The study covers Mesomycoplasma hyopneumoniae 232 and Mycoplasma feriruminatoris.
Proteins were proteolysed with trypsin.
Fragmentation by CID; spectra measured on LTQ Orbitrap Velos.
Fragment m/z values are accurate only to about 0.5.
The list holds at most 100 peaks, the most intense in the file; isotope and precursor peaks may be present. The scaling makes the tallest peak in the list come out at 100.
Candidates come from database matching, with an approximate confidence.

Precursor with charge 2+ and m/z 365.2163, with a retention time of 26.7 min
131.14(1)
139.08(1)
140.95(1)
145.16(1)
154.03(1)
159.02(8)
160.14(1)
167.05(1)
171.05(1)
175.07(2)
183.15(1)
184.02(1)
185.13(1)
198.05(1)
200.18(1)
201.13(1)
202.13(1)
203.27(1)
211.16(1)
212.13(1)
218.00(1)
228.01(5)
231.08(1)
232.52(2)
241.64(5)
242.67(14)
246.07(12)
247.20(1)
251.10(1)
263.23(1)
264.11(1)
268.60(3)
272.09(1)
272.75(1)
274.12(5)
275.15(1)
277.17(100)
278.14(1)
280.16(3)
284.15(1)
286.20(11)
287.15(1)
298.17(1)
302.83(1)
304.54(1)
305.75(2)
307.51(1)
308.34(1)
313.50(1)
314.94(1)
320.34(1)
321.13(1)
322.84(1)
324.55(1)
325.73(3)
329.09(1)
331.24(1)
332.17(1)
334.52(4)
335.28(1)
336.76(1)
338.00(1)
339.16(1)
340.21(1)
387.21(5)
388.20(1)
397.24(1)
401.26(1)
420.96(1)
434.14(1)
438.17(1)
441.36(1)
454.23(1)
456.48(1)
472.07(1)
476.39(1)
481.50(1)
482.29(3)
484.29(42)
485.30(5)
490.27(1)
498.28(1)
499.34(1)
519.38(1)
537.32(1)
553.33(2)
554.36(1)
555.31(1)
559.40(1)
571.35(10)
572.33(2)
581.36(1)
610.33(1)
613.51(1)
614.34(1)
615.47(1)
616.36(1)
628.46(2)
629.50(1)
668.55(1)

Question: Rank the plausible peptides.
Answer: TGSPLVR
ID confidence: 0.99

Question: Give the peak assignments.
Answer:
274.12  y2+
387.21  y3+
484.29  y4+
242.67  y4++
571.35  y5+
286.20  y5++
159.02  b2+
246.07  b3+
553.33  y5-H2O+
277.17  y5-H2O++
228.01  b3-H2O+
388.20  y3+ isotope
485.30  y4+ isotope
554.36  y5-H2O+ isotope
572.33  y5+ isotope

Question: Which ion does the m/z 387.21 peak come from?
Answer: The ion observed at m/z 387.21 is y3+. It represents the last 3 residues (LVR), charge 1+.

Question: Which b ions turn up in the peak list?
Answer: b2 and b3.

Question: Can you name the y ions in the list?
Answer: y2, y3, y4 and y5.

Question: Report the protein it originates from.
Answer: Oligopeptidase F (pepF, Q600D5, Mesomycoplasma hyopneumoniae), residues 203 to 209.